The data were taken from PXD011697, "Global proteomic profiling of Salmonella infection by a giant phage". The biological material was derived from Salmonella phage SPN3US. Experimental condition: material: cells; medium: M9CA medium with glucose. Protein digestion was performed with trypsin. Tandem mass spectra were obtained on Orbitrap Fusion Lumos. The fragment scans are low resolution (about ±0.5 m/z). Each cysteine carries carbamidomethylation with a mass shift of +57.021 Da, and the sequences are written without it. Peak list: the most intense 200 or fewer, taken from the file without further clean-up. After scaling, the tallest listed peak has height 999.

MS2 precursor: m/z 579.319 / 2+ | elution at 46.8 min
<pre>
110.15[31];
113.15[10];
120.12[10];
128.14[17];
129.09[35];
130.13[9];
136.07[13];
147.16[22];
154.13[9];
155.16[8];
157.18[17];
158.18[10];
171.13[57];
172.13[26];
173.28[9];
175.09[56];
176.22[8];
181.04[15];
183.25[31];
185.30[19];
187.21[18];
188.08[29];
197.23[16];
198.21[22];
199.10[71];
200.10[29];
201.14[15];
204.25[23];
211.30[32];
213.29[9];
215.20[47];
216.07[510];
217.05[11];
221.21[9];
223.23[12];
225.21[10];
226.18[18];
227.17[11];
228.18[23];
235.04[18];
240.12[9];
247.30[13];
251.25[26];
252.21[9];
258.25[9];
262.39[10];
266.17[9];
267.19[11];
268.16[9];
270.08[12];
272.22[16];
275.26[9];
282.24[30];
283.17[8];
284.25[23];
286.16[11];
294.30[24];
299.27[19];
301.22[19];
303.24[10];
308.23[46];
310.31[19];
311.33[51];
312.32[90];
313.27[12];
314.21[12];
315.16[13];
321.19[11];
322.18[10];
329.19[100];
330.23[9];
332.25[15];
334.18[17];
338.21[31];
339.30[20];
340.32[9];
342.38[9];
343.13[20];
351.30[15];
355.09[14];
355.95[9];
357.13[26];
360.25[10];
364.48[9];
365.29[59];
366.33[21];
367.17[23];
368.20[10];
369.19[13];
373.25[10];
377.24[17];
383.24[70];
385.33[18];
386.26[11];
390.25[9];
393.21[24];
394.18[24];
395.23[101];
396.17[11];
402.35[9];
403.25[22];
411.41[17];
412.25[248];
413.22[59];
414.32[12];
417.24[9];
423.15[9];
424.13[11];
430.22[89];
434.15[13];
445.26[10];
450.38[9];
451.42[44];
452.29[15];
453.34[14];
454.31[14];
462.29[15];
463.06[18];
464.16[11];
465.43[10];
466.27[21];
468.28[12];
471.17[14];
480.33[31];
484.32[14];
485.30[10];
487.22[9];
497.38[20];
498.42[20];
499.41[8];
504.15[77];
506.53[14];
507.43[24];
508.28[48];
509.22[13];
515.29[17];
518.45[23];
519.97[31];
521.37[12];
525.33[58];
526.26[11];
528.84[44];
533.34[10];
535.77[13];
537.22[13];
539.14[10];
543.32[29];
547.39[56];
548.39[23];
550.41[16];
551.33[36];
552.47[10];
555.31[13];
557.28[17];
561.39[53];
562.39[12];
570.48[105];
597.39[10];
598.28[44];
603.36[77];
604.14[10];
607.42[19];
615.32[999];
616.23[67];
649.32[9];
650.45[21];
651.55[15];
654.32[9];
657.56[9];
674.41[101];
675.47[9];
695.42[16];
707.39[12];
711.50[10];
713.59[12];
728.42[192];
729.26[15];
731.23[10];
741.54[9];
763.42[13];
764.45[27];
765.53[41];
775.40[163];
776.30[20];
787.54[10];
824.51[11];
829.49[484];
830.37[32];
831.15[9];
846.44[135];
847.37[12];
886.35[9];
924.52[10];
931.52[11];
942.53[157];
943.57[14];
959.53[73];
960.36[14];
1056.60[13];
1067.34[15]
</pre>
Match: TPLATAVTGGNR
P(correct): 0.99
PTMs: none; Calculated monoisotopic mass: 1156.6200 Da; Intensity explained: 28%; Cleavages seen: 7 of 11; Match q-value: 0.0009; Neutral mass: 1156.623 Da; Residues the ladder does not order: T1-P2, V7-T8, G9-N11
Annotated peaks:
  175.09 y1 +R
  403.25 y4 +GGN
  603.36 y6 +VT
  674.41 y7 +A
  775.40 y8 +T
  846.44 y9 +A
  959.53 y10 +L
  199.10 b2 +TP
  312.32 b3 +L
  383.24 b4 +A
  329.19 y3-NH3
  829.49 y9-NH3
  942.53 y10-NH3
  365.29 b4-H2O
  466.27 b5-H2O
  171.13 a2
  284.25 a3
  570.48 prec-H2O++
  366.33 b4-H2O isotope
  675.47 y7 isotope
  776.30 y8 isotope
  830.37 y9-NH3 isotope
  847.37 y9 isotope
  943.57 y10-NH3 isotope
  960.36 y10 isotope